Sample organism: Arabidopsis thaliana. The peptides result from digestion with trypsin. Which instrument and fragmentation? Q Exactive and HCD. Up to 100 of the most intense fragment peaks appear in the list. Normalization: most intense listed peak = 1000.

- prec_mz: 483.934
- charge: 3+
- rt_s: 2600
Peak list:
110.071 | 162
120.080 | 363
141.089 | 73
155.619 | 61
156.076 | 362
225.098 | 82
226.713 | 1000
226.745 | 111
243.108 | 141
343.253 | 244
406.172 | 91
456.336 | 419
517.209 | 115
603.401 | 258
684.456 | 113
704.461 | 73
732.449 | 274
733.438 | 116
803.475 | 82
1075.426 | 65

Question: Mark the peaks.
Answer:
110.071,imm. H
120.080,imm. F
156.076,y1
225.098,y2-H2O
243.108,y2
343.253,b1
406.172,y3
456.336,b2
517.209,y4-NH3
603.401,b3
704.461,a4
732.449,b4
803.475,b5

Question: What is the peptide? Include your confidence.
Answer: (tmt)-LLFEALQYSH - confident

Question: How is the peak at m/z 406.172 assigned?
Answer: You are looking at y3 at m/z 406.172, which corresponds to the last 3 residues (YSH), charge 1+.

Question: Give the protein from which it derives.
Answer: Sedoheptulose-1,7-bisphosphatase, chloroplastic (At3g55800, P46283), residues 139 to 148; it is shared, with other genes numbering 1.

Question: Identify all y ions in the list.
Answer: y1, y2 and y3.